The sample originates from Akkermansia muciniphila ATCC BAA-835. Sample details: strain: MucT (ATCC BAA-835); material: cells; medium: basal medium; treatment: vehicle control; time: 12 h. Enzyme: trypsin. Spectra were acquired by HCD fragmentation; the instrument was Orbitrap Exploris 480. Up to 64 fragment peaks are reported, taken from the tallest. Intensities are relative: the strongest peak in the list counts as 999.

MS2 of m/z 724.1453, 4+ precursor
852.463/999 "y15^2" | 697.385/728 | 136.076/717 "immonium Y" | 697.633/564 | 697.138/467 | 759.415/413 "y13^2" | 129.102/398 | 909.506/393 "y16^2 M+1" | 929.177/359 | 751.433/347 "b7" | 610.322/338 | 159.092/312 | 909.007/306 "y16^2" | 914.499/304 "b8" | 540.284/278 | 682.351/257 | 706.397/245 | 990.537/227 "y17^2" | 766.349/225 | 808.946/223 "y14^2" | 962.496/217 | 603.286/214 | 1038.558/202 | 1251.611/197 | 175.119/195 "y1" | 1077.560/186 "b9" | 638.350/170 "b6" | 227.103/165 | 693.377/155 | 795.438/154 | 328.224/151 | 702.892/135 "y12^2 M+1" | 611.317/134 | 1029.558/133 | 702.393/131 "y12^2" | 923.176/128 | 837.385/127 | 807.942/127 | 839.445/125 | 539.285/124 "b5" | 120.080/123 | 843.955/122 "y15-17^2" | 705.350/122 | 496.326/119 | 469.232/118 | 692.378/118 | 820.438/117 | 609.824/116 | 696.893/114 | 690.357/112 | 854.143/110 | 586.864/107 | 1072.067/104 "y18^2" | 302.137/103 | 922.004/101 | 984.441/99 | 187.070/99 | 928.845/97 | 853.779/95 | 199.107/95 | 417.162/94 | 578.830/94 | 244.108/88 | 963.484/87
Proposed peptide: KPESPVIYYISVNSAEAYKNRLPVR
Assignment confidence: 0.90
Mass error: +0.8 ppm
Explained intensity: 37%
Backbone bonds with an ion: 10 of 24
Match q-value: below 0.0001
Protein match: Putative lipoprotein (Amuc_2001, B2UP41)
Residues: 574-598
Taxon: Akkermansia muciniphila
Measured neutral mass: 2892.552 Da
Another precursor seems to contribute: GETDEFLKPGIFAYGNEQR (3+, m/z 724.35): 187.070: b2, 603.286: y5, 766.349: y6, 837.385: y7, 1251.611: y11